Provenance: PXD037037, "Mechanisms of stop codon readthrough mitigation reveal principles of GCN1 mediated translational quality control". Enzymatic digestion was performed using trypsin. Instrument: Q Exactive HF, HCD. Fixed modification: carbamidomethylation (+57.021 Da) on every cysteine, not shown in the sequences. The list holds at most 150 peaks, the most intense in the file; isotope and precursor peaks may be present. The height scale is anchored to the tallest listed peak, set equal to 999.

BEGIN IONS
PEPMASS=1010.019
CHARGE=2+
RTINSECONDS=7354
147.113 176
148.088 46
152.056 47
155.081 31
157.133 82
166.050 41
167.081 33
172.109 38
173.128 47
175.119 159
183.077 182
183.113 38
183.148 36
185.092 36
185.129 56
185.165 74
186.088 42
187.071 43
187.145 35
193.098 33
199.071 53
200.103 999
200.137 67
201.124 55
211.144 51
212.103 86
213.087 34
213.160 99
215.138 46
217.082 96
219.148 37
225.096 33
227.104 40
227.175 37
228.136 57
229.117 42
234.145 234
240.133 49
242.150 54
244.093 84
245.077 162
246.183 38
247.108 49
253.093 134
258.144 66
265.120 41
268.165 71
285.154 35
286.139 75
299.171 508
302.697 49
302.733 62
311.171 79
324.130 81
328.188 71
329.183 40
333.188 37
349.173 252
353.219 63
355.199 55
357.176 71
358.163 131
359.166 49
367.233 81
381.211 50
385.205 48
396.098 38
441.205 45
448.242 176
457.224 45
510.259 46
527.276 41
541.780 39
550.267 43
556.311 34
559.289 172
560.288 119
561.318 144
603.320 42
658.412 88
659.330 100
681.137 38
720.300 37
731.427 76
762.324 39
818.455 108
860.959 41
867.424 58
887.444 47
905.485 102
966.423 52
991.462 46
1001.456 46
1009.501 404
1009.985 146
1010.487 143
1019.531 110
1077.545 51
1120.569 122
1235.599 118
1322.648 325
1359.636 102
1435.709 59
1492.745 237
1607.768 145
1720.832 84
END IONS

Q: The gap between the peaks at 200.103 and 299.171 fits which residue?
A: The spacing comes out at 99.068. That corresponds to valine (V), residue mass 99.068.

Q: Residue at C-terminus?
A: K, lysine.

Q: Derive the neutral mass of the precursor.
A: With 1.00728 as the proton mass, (m/z − 1.00728) × 2 = 2018.023 Da.

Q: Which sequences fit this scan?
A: AQVLN[+0.9840]GLSDTNSSGLLVDSK (confidence 0.99)

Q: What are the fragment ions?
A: 147.113 y(1) | 234.145 y(2) | 349.173 y(3) | 448.242 y(4) | 561.318 y(5) | 731.427 y(7) | 818.455 y(8) | 905.485 y(9) | 1019.531 y(10) | 1120.569 y(11) | 1235.599 y(12) | 1322.648 y(13) | 1435.709 y(14) | 1492.745 y(15) | 1607.768 y(16) | 1720.832 y(17) | 200.103 b(2) | 299.171 b(3) | 527.276 b(5) | 183.077 b(2)-NH3 | 510.259 b(5)-NH3 | 172.109 a(2) | 173.128 int LS-CO | 183.113 int LS-H2O | 185.165 int VL-CO | 199.071 int DT-H2O | 201.124 int LS | 213.160 int VL | 217.082 int DT | 227.175 int LL | 229.117 int LN[+0.9840] | 240.133 int GLS-H2O | 258.144 int GLS | 286.139 int LN[+0.9840]G | 328.188 int VLN[+0.9840] | 385.205 int VLN[+0.9840]G

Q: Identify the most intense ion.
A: The signal at m/z 200.103 corresponds to b(2), namely the first 2 residues (AQ), charge 1+.

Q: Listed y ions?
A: y1, y2, y3, y4, y5, y7, y8, y9, y10, y11, y12, y13, y14, y15, y16 and y17.

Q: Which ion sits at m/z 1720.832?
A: m/z 1720.832 = y(17); the last 17 residues (LNGLSDTNSSGLLVDSK), charge 1+.